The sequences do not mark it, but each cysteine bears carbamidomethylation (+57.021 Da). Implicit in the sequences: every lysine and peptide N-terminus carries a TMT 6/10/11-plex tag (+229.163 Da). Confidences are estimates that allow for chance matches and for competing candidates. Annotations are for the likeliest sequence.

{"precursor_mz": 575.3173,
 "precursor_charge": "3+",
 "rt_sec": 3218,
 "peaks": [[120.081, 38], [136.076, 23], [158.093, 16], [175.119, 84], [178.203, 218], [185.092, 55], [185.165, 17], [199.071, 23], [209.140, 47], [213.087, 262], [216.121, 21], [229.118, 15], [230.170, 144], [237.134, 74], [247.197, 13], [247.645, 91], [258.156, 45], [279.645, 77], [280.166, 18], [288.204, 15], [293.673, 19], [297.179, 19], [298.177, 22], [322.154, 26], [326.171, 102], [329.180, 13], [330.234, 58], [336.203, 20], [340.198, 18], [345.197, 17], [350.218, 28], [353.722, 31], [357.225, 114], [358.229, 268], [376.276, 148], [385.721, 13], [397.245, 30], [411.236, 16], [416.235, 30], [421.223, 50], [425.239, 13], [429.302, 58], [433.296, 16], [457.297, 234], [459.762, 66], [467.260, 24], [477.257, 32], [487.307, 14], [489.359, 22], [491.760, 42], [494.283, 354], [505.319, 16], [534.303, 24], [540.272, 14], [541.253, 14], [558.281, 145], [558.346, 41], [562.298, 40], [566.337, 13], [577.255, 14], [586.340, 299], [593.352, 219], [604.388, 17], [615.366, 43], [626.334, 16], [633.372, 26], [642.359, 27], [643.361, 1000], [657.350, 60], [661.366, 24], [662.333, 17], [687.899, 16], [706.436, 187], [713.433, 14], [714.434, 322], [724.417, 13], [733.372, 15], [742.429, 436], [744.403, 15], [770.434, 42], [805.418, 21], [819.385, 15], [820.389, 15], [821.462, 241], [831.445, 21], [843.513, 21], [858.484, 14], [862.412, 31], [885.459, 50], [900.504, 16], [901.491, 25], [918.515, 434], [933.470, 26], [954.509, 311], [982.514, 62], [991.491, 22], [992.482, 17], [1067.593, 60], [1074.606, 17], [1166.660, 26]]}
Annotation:
ion	m/z
y(1)	175.119
y(2)	322.154
y(3)	421.223
y(4)	558.281
y(4)^2+	279.645
y(5)	657.350
y(5)^2+	329.180
y(6)	770.434
y(6)^2+	385.721
y(7)	885.459
y(8)	982.514
y(8)^2+	491.760
b(1)	358.229
b(2)	457.297
b(3)	586.340
b(4)	643.361
b(5)	742.429
b(7)	954.509
b(8)	1067.593
b(9)	1166.660
y(1)-17	158.093
y(2)-64	258.156
y(3)-64	357.225
y(4)-64	494.283
y(4)-18	540.272
y(4)-17	541.253
y(4)-64^2+	247.645
y(5)-64	593.352
y(5)-64^2+	297.179
y(6)-64	706.436
y(6)-64^2+	353.722
y(7)-64	821.462
y(8)-64	918.515
y(8)-64^2+	459.762
y(10)-64	1074.606
b(4)-17	626.334
b(5)-18	724.417
a(1)	330.234
a(2)	429.302
a(3)	558.346
a(4)	615.366
a(5)	714.434
PD-28 internal	185.092
VH-28 internal	209.140
PD internal	213.087
VE internal	229.118
VH internal	237.134
PDL internal	326.171
VHV internal	336.203
LVH internal	350.218
VPDL internal	425.239
PDLVH internal	562.298
PDLVHV internal	661.366
tag ion	230.170
Putative peptide: QVEGVPDLVHVM(+15.99)R
Chance of being right: 99%
Modified residues: oxidation on M12
Theoretical neutral mass: 1722.9290 Da
Taxon: Mus musculus
Measured neutral mass: 1722.930 Da

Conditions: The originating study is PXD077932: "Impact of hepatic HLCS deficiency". Derived from Mus musculus. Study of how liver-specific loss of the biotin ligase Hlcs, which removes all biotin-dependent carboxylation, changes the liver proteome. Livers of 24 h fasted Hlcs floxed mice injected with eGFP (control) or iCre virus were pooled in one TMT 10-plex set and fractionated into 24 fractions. Sample details: run type: fraction series; material: liver; genotype: Hlcs floxed; time: 24 h fasted; tmt mix: eGFP-injected control and iCre-injected Hlcs liver knockout; fraction: 14. Digested with trypsin. Instrument and fragmentation method: Orbitrap Fusion Lumos, HCD.